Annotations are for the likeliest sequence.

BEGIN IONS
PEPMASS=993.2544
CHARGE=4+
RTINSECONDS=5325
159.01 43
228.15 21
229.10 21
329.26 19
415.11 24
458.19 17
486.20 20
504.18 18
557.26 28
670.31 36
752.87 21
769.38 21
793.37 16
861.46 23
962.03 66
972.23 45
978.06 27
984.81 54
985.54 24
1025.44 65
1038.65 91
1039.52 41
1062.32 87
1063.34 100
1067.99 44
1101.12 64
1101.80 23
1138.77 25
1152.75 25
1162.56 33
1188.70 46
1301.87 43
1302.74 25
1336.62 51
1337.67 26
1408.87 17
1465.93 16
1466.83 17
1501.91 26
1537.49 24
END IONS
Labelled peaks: 793.37 (y6); 861.46 (y14(2+)); 1038.65 (y17(2+)); 1152.75 (y19(2+)); 1301.87 (y22(2+)); 1408.87 (y24(2+)); 978.06 (y25(3+)); 1501.91 (y26(2+)); 1537.49 (y27(2+)); 1025.44 (y27(3+)); 1067.99 (y28(3+)); 1101.12 (y29(3+)); 1138.77 (y30(3+)); 1162.56 (y31(3+)); 415.11 (b3); 486.20 (b4); 557.26 (b5); 670.31 (b6); 769.38 (b7); 458.19 (a4); 159.01 (imm(W))
Top hit: VEWAALVQAADTLNLAEVPKEPTEGYEHDETFLRK
Confidence in the match: fairly confident, 90%
Also possible: none
Modified residues: none
Molecular formula: C178H273N45O58
Calculated mass: 3968.9796 Da
Share of listed intensity explained: 50%
Backbone bonds with an ion: 14 of 34
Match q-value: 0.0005
Order not fixed by the main ion series: V1-W3, T12-L13, N14-A16, E17-V18, P19-E21, P22-D29, E30-K35

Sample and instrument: Proteolysis was carried out with trypsin. Tandem mass spectra were obtained on Orbitrap Fusion by means of HCD fragmentation. Fragment masses are of low resolution, good to about 0.5 m/z.